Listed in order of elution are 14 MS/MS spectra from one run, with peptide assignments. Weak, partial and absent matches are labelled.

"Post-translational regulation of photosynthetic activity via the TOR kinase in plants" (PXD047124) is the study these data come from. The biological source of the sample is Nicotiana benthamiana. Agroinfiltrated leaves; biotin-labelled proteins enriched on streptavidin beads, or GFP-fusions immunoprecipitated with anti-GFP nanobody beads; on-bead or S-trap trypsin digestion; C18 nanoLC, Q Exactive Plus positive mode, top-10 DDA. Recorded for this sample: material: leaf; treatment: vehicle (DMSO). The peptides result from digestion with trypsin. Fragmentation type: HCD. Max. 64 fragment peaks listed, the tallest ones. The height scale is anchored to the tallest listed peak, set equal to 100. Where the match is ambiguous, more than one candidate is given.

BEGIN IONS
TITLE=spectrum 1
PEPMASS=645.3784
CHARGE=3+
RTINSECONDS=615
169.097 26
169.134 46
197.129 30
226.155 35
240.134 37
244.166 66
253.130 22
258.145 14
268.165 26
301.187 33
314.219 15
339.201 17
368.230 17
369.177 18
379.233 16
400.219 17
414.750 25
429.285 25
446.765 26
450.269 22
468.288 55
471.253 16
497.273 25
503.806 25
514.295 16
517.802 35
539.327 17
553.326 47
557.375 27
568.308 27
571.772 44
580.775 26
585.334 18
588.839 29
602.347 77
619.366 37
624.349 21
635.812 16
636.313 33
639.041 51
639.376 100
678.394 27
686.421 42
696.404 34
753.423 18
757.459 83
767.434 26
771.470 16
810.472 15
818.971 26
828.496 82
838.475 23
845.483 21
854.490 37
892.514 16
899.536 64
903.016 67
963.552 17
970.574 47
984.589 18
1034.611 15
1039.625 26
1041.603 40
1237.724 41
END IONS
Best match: not identified

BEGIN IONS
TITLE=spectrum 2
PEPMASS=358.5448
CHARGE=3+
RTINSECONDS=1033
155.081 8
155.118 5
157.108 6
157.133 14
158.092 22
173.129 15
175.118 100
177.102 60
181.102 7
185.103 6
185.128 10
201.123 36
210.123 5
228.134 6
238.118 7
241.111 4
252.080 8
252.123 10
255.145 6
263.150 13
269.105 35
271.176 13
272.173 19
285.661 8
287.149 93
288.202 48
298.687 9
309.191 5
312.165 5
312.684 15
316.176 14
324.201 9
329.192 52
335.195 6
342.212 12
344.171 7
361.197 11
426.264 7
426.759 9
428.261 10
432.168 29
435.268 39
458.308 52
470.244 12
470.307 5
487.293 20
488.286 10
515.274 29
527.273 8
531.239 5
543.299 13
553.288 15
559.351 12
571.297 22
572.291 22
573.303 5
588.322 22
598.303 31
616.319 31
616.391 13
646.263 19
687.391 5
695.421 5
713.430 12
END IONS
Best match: (cam)-FRPGTVALR
Assignment confidence: high, 90%
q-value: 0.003
Order not shown by the fragments: P3-G4, V6-A7
Ion assignments: 155.081 [internal PG] | 157.108 [y1-H2O] | 157.133 [internal AL-CO] | 158.092 [y1-NH3] | 173.129 [internal TV-CO] | 175.118 [y1] | 177.102 [a1] | 181.102 [b2^2+] | 185.128 [internal AL] | 201.123 [internal TV] | 271.176 [y2-NH3] | 288.202 [y2] | 342.212 [y3-NH3] | 344.171 [b2-NH3] | 361.197 [b2] | 426.264 [y8-H2O^2+] | 426.759 [y8-NH3^2+] | 435.268 [y8^2+] | 458.308 [y4] | 515.274 [b4] | 559.351 [y5] | 588.322 [a5] | 598.303 [b5-H2O] | 616.319 [b5] | 695.421 [y7-H2O] | 713.430 [y7]

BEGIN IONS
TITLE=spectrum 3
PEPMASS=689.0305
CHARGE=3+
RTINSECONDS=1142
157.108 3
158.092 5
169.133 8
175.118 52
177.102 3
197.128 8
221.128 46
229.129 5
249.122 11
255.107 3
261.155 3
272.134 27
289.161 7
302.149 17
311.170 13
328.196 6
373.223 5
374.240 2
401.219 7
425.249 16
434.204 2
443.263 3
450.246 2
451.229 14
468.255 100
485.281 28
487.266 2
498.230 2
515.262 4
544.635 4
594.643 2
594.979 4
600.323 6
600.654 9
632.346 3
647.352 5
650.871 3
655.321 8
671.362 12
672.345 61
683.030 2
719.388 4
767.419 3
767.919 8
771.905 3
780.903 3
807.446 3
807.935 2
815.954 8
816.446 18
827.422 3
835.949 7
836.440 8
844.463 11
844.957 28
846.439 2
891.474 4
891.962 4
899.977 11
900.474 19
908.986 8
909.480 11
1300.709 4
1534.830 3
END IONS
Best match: TFQGPPHGIQ(deam)VERDKLNK
Assignment confidence: moderate, 80%
Ion assignments: 221.128 [a2] | 249.122 [b2] | 261.155 [y2] | 374.240 [y3] | 434.204 [b4] | 650.871 [y11^2+] | 683.030 [precursor-H2O^3+] | 719.388 [y12^2+] | 767.919 [y13^2+] | 807.446 [y14-H2O^2+] | 807.935 [y14-NH3^2+] | 816.446 [y14^2+] | 835.949 [y15-H2O^2+] | 836.440 [y15-NH3^2+] | 844.957 [y15^2+] | 846.439 [b15^2+] | 899.977 [y16-H2O^2+] | 900.474 [y16-NH3^2+] | 908.986 [y16^2+] | 909.480 [y16^2+ M+1] | 1300.709 [y11] | 1534.830 [y13]

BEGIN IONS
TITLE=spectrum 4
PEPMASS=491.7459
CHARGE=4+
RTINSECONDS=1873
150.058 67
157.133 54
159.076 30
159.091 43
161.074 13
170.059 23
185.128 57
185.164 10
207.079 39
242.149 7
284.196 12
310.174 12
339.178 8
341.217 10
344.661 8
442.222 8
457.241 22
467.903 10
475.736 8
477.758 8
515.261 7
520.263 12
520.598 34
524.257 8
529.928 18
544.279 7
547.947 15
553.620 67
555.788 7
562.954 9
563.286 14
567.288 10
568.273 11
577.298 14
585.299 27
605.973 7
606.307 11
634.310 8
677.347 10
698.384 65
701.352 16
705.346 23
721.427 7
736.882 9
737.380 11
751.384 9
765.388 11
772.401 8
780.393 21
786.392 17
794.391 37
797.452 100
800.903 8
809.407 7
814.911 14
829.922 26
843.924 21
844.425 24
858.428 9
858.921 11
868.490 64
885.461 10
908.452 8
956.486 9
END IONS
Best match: none found

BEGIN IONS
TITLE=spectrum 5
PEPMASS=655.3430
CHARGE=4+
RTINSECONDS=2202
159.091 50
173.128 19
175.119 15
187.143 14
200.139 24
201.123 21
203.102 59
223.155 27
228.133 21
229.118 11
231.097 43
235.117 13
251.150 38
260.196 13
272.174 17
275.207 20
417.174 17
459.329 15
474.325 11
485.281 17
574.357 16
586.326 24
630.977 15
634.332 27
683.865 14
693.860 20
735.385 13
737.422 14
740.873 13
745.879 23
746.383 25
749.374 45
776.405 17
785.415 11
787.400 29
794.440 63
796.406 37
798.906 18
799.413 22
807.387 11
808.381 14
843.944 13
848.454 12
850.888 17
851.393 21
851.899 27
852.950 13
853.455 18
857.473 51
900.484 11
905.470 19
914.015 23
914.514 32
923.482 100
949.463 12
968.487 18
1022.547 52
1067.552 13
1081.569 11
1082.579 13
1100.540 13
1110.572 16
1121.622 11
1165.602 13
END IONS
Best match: TEWLDGKHVVFGQVVEGYDAIKK
Assignment confidence: moderate, 75%
Ion assignments: 159.091 [imm W] | 200.139 [internal QV-CO] | 201.123 [internal LD-CO] | 203.102 [a2] | 228.133 [internal QV] | 229.118 [internal LD] | 231.097 [b2] | 275.207 [y2] | 417.174 [b3] | 459.329 [y4] | 574.357 [y5] | 737.422 [y6] | 740.873 [b13-NH3^2+] | 749.374 [b13^2+] | 794.440 [y7] | 798.906 [b14^2+] | 799.413 [b14^2+ M+1] | 848.454 [b15^2+] | 905.470 [y8-H2O] | 923.482 [y8] | 949.463 [b8-H2O] | 1022.547 [y9] | 1121.622 [y10] | 1165.602 [b10]

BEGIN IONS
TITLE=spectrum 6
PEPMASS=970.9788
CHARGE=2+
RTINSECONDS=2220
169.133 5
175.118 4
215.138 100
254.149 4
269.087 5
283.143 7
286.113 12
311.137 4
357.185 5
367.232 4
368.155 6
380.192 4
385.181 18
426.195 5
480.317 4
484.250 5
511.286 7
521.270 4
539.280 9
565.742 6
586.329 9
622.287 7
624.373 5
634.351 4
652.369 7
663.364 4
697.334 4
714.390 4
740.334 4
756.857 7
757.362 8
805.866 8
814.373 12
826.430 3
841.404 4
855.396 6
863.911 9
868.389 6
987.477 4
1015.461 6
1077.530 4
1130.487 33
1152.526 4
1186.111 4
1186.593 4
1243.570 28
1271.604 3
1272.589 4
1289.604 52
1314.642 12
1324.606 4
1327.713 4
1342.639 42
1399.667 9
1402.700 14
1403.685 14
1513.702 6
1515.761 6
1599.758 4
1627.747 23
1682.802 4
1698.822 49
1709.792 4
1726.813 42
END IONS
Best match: FYTREGNFDLVGNNVPV
Assignment confidence: very high, 99%
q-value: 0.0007
Order not shown by the fragments: F1-Y2, T3-E5, G6-N7, P16-V17
Ion assignments: 215.138 [y2] | 283.143 [a2] | 286.113 [internal GNN] | 311.137 [b2] | 385.181 [internal VGNN] | 565.742 [b9^2+] | 622.287 [b10^2+] | 697.334 [b5] | 757.362 [b13^2+] | 805.866 [b14-NH3^2+] | 814.373 [b14^2+] | 855.396 [b15-NH3^2+] | 863.911 [b15^2+] | 868.389 [b7] | 1015.461 [b8] | 1130.487 [b9] | 1243.570 [b10] | 1314.642 [a11] | 1342.639 [b11] | 1399.667 [b12] | 1513.702 [b13] | 1599.758 [a14] | 1627.747 [b14] | 1698.822 [a15] | 1709.792 [b15-NH3] | 1726.813 [b15]

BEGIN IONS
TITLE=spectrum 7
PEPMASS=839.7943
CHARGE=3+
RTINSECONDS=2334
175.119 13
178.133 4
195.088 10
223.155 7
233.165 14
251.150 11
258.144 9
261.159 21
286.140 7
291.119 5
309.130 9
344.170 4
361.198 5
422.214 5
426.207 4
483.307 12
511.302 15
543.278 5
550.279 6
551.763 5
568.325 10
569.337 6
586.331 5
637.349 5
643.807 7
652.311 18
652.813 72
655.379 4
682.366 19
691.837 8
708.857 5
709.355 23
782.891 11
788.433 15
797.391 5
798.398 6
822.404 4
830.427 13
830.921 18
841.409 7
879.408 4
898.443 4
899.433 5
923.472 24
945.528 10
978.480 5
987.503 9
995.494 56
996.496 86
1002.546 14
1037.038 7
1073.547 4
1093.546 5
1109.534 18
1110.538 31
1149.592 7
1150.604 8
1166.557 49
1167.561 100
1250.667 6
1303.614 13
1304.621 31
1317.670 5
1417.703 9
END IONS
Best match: (cam)-VETGVLKPGMVVTFGPTGLTTEVK
Assignment confidence: low, 40%
Ion assignments: 258.144 [a2] | 286.140 [b2] | 543.278 [b5] | 945.528 [y9] | 1002.546 [y10] | 1250.667 [y12]

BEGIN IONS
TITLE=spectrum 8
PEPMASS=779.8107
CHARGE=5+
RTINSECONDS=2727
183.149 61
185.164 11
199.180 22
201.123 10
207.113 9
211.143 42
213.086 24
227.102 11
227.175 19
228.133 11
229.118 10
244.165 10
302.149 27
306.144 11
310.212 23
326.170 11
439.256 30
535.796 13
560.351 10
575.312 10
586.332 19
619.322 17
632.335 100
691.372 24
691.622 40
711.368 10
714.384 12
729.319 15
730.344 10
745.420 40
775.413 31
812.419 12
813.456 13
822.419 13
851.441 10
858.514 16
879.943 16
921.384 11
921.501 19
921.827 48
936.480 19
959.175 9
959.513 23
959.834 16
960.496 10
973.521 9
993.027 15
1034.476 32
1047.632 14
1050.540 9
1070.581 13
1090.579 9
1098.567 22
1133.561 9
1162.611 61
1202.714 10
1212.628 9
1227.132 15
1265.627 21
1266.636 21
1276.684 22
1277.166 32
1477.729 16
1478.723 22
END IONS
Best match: YAAISQDN(deam)GLVPIVEPEILLDGEHNIDRTFEVAKK
Assignment confidence: low, 60%
Other possibilities: YAAISQ(deam)DNGLVPIVEPEILLDGEHNIDRTFEVAKK (very low, 25%)
The site of the modification is ambiguous.
Ion assignments (first sequence): 207.113 [a2] | 306.144 [b3] | 310.212 [internal LVP] | 326.170 [internal VEP] | 439.256 [internal PIVE] | 775.413 [y20^3+] | 822.419 [y14^2+] | 851.441 [y22^3+] | 879.943 [y15^2+] | 921.384 [b9] | 921.501 [y24^3+] | 936.480 [y16^2+] | 993.027 [y17^2+] | 1034.476 [b10] | 1133.561 [b11] | 1162.611 [y20^2+] | 1227.132 [y21^2+] | 1276.684 [y22^2+]

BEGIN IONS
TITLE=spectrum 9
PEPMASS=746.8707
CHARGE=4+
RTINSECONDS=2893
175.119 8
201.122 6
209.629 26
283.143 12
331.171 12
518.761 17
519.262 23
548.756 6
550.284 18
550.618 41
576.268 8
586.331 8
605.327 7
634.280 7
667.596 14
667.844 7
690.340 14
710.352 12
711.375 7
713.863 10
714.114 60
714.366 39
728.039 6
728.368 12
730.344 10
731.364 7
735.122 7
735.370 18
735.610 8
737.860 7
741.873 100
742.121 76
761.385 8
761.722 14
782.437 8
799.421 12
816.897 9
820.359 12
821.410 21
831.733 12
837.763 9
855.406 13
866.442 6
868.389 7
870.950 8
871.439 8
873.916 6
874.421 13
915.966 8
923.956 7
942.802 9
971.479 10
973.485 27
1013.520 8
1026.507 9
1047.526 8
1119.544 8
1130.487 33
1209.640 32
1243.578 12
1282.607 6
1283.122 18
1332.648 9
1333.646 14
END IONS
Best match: FYTREGNFDLVGNNFPVFFIRDGMK via the M+1 peak
Assignment confidence: high, 90%
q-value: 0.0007
Order not shown by the fragments: F1-N7, F8-D9, G12-F15, P16-V17, F19-K25
Ion assignments: 283.143 [a2] | 550.284 [b4-H2O] | 605.327 [y10^2+] | 742.121 [precursor-H2O^4+] | 821.410 [y14^2+] | 866.442 [y7] | 868.389 [b7] | 870.950 [y15^2+] | 1013.520 [y8] | 1130.487 [b9] | 1209.640 [y10] | 1243.578 [b10]

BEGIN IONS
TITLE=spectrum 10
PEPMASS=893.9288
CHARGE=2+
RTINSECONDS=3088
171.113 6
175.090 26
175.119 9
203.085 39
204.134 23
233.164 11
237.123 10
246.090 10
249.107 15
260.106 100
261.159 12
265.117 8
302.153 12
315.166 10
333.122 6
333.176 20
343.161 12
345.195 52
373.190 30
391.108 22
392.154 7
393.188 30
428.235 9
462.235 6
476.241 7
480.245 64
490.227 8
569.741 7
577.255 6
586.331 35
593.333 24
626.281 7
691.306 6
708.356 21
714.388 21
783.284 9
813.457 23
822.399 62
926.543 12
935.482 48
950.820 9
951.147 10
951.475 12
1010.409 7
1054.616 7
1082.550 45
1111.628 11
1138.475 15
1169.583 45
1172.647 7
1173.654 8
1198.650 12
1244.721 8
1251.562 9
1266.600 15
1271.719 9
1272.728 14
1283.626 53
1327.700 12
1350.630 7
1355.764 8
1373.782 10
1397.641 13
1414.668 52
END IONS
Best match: AMGIMNSFINDIFEK(cam)
Assignment confidence: moderate, 65%
Other possibilities: AMGIMNSFINDIFE(cam)K (very low, 5%)
The site of the modification is ambiguous.
Ion assignments (first sequence): 171.113 [internal GI] | 175.090 [a2] | 203.085 [b2] | 204.134 [y1] | 233.164 [internal FI-CO] | 246.090 [internal MN] | 260.106 [b3] | 261.159 [internal FI] | 302.153 [internal MGI] | 315.166 [y2-H2O] | 333.122 [internal MNS] | 333.176 [y2] | 343.161 [internal IND] | 345.195 [a4] | 373.190 [b4] | 462.235 [y3-H2O] | 480.245 [y3] | 490.227 [internal FIND] | 593.333 [y4] | 708.356 [y5] | 822.399 [y6] | 935.482 [y7] | 1082.550 [y8] | 1169.583 [y9] | 1266.600 [y10-NH3] | 1283.626 [y10] | 1397.641 [y11-NH3] | 1414.668 [y11]

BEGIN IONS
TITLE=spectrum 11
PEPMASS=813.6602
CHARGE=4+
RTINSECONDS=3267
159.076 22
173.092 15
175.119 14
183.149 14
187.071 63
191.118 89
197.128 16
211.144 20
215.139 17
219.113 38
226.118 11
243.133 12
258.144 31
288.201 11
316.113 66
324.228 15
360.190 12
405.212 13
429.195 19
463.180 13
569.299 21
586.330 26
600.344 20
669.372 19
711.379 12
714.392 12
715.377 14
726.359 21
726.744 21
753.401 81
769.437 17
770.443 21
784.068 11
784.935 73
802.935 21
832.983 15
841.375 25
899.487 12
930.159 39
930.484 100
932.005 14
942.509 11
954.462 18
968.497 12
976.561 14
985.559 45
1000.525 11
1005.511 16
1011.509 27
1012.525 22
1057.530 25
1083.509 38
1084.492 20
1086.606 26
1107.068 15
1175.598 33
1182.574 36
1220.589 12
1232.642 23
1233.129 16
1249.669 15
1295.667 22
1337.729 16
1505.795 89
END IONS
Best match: AFEDPDIIHVDDTVDPVRDLEIISEELR via the M+1 peak
Assignment confidence: high, 90%
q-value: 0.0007
Order not shown by the fragments: A1-F2, P5-I8, T13-D15, P16-E26
Ion assignments: 175.119 [y1] | 191.118 [a2] | 219.113 [b2] | 288.201 [y2] | 463.180 [b4] | 784.068 [y20^3+] | 784.935 [y13^2+] | 930.159 [y24^3+] | 942.509 [y16^2+] | 968.497 [y25^3+] | 1011.509 [y26^3+] | 1057.530 [y18^2+] | 1107.068 [y19^2+] | 1175.598 [y20^2+]

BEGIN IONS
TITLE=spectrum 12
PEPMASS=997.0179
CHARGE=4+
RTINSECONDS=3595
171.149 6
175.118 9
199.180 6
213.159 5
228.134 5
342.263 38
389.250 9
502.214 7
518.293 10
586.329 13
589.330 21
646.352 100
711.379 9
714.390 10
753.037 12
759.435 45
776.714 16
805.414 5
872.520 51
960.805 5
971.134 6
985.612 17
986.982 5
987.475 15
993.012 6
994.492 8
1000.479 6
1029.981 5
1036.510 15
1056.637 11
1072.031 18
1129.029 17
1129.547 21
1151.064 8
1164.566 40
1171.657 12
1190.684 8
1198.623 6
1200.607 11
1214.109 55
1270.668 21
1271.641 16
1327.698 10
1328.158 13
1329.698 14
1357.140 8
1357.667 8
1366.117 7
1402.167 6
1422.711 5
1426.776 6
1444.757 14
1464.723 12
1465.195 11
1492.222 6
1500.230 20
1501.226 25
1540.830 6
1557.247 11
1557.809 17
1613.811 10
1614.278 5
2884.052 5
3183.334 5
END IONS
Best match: VVDSMTDNLRPTRAEATDVANAVLDGTDAILLGAETLR via the M+1 peak
Assignment confidence: high, 90%
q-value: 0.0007
Order not shown by the fragments: V1-D18, G26-T27, T36-L37
Ion assignments: 171.149 [a2] | 175.118 [y1] | 213.159 [internal VL] | 228.134 [internal NL] | 389.250 [y3] | 518.293 [y4] | 586.329 [y11^2+] | 589.330 [y5] | 646.352 [y6] | 753.037 [b21^3+] | 759.435 [y7] | 776.714 [b22^3+] | 872.520 [y8] | 985.612 [y9] | 986.982 [b18^2+] | 987.475 [b18^2+ M+1] | 1000.479 [b29^3+] | 1036.510 [b19^2+] | 1056.637 [y10] | 1072.031 [b20^2+] | 1129.029 [b21^2+] | 1164.566 [b22^2+] | 1171.657 [y11] | 1214.109 [b23^2+] | 1270.668 [b37^3+] | 1328.158 [b25^2+] | 1426.776 [y14-H2O] | 1444.757 [y14] | 1464.723 [b28^2+] | 1500.230 [b29^2+] | 1540.830 [y15-NH3]

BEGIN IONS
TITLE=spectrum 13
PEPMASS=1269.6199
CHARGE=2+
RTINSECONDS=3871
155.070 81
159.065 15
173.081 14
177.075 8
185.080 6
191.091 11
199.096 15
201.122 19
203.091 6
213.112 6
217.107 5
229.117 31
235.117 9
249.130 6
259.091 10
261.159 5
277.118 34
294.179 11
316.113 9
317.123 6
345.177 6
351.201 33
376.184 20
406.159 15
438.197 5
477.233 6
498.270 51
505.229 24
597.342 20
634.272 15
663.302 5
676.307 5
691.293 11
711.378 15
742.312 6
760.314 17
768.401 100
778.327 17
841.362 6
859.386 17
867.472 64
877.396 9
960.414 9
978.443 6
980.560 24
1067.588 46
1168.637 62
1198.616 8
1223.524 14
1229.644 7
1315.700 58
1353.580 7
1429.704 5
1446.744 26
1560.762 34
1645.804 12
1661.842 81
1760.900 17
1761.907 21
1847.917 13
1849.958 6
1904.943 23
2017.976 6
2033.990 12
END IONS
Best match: DLFEEGSVTNMFTSIVGNVFGFK
Assignment confidence: very high, 99%
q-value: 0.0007
Order not shown by the fragments: D1-L2, F22-K23
Ion assignments: 201.122 [a2] | 229.117 [b2] | 259.091 [internal EE] | 261.159 [internal LF] | 277.118 [internal FE] | 294.179 [y2] | 316.113 [internal EEG] | 345.177 [internal GSVT] | 351.201 [y3] | 376.184 [b3] | 406.159 [internal FEE] | 477.233 [a4] | 498.270 [y4] | 505.229 [b4] | 597.342 [y5] | 634.272 [b5] | 663.302 [a6] | 691.293 [b6] | 711.378 [y6] | 760.314 [b7-H2O] | 768.401 [y7] | 778.327 [b7] | 859.386 [b8-H2O] | 867.472 [y8] | 877.396 [b8] | 960.414 [b9-H2O] | 978.443 [b9] | 980.560 [y9] | 1067.588 [y10] | 1168.637 [y11] | 1223.524 [b11] | 1315.700 [y12] | 1353.580 [b12-NH3] | 1429.704 [y13-NH3] | 1446.744 [y13] | 1560.762 [y14] | 1661.842 [y15] | 1760.900 [y16] | 1761.907 [y16 M+1] | 1847.917 [y17] | 1904.943 [y18] | 2033.990 [y19]

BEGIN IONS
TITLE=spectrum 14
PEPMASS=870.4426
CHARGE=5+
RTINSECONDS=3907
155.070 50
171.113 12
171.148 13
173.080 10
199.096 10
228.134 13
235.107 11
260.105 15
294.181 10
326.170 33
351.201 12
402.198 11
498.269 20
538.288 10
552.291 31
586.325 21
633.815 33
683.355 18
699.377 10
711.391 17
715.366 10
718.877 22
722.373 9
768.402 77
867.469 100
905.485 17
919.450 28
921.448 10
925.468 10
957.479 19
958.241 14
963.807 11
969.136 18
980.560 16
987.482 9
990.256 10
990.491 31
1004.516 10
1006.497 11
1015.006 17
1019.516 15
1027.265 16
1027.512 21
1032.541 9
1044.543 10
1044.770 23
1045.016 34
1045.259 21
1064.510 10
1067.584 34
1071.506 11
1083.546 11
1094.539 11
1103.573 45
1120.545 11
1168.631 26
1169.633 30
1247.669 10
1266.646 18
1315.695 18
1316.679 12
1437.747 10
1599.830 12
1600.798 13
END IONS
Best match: VVGEKDQYIAYVAYPLDLFEEGSVTNMFTSIVGNVFGFK via the M+1 peak
Assignment confidence: high, 95%
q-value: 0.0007
Order not shown by the fragments: V1-Y8, P15-L16, D17-L18, F19-M27, N34-V35, F38-K39
Ion assignments: 171.113 [internal VA] | 171.148 [a2] | 235.107 [internal AY] | 294.181 [y2] | 326.170 [internal PLD] | 351.201 [y3] | 402.198 [internal SVTN] | 498.269 [y4] | 552.291 [b10^2+] | 586.325 [internal PLDLF] | 633.815 [b11^2+] | 683.355 [b12^2+] | 711.391 [y6] | 715.366 [y13-NH3^2+] | 718.877 [b13^2+] | 768.402 [y7] | 867.469 [y8] | 905.485 [b16^2+] | 919.450 [b8] | 980.560 [y9] | 1019.516 [b18^2+] | 1032.541 [b9] | 1067.584 [y10] | 1103.573 [b10] | 1168.631 [y11] | 1169.633 [y11 M+1] | 1266.646 [b11] | 1315.695 [y12] | 1599.830 [b14]